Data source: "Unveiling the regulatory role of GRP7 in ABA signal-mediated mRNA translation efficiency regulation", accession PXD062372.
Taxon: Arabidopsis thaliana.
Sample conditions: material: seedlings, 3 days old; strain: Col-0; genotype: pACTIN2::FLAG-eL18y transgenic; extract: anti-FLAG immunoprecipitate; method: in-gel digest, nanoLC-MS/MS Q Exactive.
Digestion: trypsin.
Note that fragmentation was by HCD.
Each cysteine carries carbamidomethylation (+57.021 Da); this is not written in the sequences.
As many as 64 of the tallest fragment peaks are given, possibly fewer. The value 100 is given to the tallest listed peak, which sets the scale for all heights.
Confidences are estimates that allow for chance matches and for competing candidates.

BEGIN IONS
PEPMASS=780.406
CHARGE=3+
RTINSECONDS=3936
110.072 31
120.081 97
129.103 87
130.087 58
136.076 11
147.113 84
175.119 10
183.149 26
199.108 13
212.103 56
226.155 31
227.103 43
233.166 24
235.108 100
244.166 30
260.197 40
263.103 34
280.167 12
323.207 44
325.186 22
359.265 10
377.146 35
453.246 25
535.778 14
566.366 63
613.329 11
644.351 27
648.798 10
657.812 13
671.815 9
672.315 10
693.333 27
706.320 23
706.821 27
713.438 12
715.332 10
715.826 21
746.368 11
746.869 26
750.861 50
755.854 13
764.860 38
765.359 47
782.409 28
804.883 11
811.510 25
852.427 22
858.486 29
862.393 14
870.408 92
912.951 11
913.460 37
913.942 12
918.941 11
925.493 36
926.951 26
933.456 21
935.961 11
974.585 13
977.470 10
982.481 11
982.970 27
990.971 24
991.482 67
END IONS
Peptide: DFNLPQHPLIESVPNLQVIK + a calcium ion in place of two protons (+37.947 Da) (site open) - 90%
Source protein: Small ribosomal subunit protein eS10y (RPS10B, Q9FFS8)
Species: Arabidopsis thaliana
Observed mass: 2338.196 Da
Labelled peaks: H immonium = 110.072 | F immonium = 120.081 | y1-H2O = 129.103 | y1-NH3 = 130.087 | y1 = 147.113 | internal-PN = 212.103 | a2 = 235.108 | y4++ = 244.166 | y2 = 260.197 | b2 = 263.103 | internal-NLP = 325.186 | y3 = 359.265 | b3 = 377.146 | internal-NLPQ = 453.246 | b11++ = 671.815 | b11++ 13C = 672.315 | b12-H2O++ = 706.320 | b12-H2O++ 13C = 706.821 | b13-H2O++ = 755.854 | b13++ = 764.860 | b13++ 13C = 765.359 | y7 = 811.510 | b15++ = 870.408 | y16++ = 925.493 | b16++ = 926.951 | b17++ = 990.971